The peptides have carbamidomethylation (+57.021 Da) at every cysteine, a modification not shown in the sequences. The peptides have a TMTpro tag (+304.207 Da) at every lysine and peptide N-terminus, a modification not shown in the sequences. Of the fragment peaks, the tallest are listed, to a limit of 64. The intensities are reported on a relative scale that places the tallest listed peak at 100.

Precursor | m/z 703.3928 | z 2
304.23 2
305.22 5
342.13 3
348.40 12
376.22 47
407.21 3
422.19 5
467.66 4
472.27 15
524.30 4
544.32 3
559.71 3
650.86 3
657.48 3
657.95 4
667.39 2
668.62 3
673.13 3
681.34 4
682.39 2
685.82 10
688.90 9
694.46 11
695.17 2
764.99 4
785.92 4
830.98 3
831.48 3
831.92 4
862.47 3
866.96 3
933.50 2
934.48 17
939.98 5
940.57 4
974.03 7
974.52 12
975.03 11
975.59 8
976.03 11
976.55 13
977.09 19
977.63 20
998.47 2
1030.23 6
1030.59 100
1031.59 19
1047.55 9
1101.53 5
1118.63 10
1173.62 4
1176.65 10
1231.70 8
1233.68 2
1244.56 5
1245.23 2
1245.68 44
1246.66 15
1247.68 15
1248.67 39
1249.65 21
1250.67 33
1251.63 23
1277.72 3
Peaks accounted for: 472.27: y4 | 862.47: y7 | 933.50: y8 | 1030.59: y9 | 376.22: b1 | 544.32: b3 | 934.48: b6 | 1047.55: b7 | 1118.63: b8 | 1231.70: b9 | 342.13: y3-NH3 | 348.40: a1 | 694.46: p-H2O²⁺ | 1031.59: y9 13C
Candidates:
  APATCELALR (99%)
Formula: C54[13C]7H105N15[15N]2O18S
Error: -0.7 ppm
Share of listed intensity explained: 38%
Taxon: Streptomyces formicae
Cleavage: one end was not made by the enzyme
Order taken from the database: T4-E6

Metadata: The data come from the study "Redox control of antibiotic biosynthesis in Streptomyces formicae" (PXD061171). The biological source of the sample is Streptomyces formicae. Sample conditions: material: whole-cell biomass; medium: SFM agar; time: 5 days growth. Cleaved with trypsin. Peptides were fragmented with CID and the spectra were recorded on Orbitrap Eclipse. Expect fragment mass errors of up to 0.5 m/z.